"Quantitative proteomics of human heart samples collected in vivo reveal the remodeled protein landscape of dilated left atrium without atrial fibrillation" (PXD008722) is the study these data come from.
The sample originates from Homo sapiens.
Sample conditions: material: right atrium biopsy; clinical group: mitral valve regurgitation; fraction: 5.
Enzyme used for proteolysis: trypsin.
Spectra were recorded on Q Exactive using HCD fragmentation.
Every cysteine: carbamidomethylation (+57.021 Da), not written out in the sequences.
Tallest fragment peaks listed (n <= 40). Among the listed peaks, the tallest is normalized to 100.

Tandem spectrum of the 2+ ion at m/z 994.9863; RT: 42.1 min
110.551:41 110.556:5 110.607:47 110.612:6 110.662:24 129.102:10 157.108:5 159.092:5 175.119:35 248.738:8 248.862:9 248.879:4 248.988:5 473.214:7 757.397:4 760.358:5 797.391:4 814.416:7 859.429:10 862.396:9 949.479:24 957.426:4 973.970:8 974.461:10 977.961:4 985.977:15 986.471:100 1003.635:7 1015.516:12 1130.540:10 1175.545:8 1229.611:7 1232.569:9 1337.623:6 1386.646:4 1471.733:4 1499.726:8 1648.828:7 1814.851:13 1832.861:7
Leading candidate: RLACCVVGVCGPGLWER
Match confidence: 99%
Other possibilities: none
PTMs: only the fixed ones | Chemical formula: C84H137N27O23S3 | Precursor mass error: +1.9 ppm | Bond coverage: 9 of 16 | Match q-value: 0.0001 | Protein: Extracellular superoxide dismutase [Cu-Zn] (SOD3, P08294) | Protein positions: 204-220 | Observed mass: 1987.958 Da | Order not fixed by the main ion series: L2-V6, G8-V9, P12-G13, W15-E16
Ion assignments: 175.12 [y1], 757.40 [y6], 814.42 [y7], 1130.54 [y10], 1229.61 [y11], 1832.86 [y16], 760.36 [b6], 859.43 [b7], 1015.52 [b9], 1175.55 [b10], 1232.57 [b11], 1386.65 [b13], 1499.73 [b14], 1814.85 [b16], 157.11 [y1-H2O], 473.21 [y3-NH3], 797.39 [y7-NH3], 957.43 [y8-NH3], 1471.73 [a14], 985.98 [precursor-H2O++], 986.47 [precursor-NH3++], 159.09 [W immonium]